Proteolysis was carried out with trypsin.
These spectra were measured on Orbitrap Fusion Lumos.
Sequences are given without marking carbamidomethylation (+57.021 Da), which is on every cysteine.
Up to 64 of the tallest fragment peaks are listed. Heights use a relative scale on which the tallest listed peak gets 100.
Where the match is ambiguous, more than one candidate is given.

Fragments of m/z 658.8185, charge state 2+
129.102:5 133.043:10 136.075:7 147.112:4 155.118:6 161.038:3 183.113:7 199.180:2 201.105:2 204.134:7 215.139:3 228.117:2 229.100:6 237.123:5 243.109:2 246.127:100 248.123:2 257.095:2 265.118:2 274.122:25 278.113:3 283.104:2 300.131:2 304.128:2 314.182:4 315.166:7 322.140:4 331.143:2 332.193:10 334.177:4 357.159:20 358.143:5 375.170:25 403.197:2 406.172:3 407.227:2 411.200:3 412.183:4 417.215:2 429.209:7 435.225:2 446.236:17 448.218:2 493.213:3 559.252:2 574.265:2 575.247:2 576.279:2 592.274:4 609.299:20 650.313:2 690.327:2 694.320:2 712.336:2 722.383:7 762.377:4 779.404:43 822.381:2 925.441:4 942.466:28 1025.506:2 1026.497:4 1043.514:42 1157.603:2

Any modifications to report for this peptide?
No, there is none to report.

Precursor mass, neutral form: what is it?
1315.622 Da, i.e. (m/z − 1.00728) × 2.

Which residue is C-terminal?
K = lysine.

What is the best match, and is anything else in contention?
CLTYGLYNQGK, 99%

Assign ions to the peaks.
147.112 [y1], 204.134 [y2], 332.193 [y3], 446.236 [y4], 609.299 [y5], 722.383 [y6], 779.404 [y7], 942.466 [y8], 1043.514 [y9], 274.122 [b2], 375.170 [b3], 129.102 [y1-H2O], 314.182 [y3-H2O], 315.166 [y3-NH3], 429.209 [y4-NH3], 592.274 [y5-NH3], 762.377 [y7-NH3], 925.441 [y8-NH3], 1025.506 [y9-H2O], 1026.497 [y9-NH3], 357.159 [b3-H2O], 690.327 [b6-H2O], 133.043 [a1], 246.127 [a2], 215.139 [LT internal], 237.123 [TY-CO internal], 243.109 [NQ internal], 265.118 [TY internal], 278.113 [YN internal], 300.131 [NQG internal], 304.128 [TYG-H2O internal], 322.140 [TYG internal], 334.177 [YGL internal], 406.172 [YNQ internal], 435.225 [LTYG internal], 448.218 [GLYN internal], 136.075 [immonium Y]